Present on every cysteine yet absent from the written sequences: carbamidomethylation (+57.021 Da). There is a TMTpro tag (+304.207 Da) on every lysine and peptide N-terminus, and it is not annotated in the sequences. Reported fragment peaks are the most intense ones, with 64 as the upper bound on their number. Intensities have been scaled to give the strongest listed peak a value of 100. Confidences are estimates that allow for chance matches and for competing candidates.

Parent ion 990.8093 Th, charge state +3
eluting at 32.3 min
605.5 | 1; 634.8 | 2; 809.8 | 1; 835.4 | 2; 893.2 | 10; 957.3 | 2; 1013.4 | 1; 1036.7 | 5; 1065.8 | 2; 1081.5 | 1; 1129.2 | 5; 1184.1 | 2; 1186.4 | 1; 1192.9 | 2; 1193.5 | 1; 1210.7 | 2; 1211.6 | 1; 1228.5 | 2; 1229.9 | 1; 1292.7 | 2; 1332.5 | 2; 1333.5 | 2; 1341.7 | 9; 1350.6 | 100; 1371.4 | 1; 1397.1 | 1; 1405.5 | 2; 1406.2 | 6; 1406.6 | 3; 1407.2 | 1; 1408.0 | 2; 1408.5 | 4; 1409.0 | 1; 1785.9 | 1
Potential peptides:
1. ASGKEEGGCGQDEGTGGAQAQDPR [confident, 99%]
Elemental formula: C106[13C]14H194N34[15N]4O47S
Monoisotopic mass: 2969.4030 Da
Precursor mass error: +1.0 ppm
Protein: Chloride intracellular channel protein 6 (Clic6, Q8BHB9)
Protein's organism: Mus musculus
Ions assigned: b11^2 = 835.4; b12^2 = 893.2; b15^2 = 1036.7; b18^2 = 1129.2; b20^2 = 1228.5; b21^2 = 1292.7; b22^2 = 1350.6

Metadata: Sampled organism(s): Mus musculus. Sample details: material: retina; mixed conditions: nine mouse strains at 4, 12 and 18 months, both sexes, plus pooled carrier channel. Enzymatic digestion was performed using trypsin. Peptides were fragmented with CID and the spectra were recorded on Orbitrap Eclipse. MS2 resolution: low (0.5 m/z tolerance).